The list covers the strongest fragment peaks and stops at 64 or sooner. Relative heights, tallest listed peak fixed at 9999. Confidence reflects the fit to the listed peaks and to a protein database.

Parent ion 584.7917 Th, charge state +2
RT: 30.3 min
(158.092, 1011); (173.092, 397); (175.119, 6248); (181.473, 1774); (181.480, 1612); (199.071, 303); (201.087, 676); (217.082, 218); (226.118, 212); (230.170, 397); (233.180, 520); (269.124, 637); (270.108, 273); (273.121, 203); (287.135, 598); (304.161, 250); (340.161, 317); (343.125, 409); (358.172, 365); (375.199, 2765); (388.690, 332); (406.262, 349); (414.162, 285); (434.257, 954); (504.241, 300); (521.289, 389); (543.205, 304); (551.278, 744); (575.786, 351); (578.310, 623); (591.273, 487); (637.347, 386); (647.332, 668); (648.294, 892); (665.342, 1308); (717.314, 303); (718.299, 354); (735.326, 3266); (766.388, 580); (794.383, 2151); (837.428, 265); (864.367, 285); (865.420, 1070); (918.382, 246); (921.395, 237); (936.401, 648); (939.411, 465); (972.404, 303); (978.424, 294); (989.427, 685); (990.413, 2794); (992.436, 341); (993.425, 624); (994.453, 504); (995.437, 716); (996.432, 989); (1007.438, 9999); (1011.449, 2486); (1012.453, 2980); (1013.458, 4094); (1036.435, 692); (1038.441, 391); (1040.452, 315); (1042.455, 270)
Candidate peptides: {"(tmtpro)-ESGSEAER": 0.99}
Precursor error: -0.3 ppm
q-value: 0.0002
Order taken from the database: none
Matched peaks: y1-NH3 (158.092); y1 (175.119); y2-NH3 (287.135); y2 (304.161); y3-NH3 (358.172); y3 (375.199); a1 (406.262); b1 (434.257); y4 (504.241); b2 (521.289); parent-H2O++ (575.786); b3 (578.310); y5 (591.273); a4 (637.347); b4-H2O (647.332); y6 (648.294); b4 (665.342); y7-H2O (717.314); y7-NH3 (718.299); y7 (735.326); a5 (766.388); b5 (794.383); a6 (837.428); b6 (865.420)

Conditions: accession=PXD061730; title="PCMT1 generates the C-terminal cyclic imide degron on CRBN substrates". The study's record names Homo sapiens and Mus musculus. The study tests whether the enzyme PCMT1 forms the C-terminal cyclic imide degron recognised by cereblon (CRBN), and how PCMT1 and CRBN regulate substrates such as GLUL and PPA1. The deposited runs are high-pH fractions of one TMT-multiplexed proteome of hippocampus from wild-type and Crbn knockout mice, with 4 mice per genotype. The sample: run type: fraction series; material: hippocampus; tmt channels: wild type and Crbn knockout mice (4 each); fraction: 4. Digestion enzyme: trypsin. Mass spectrometer: Orbitrap Eclipse. Fragmentation method: HCD.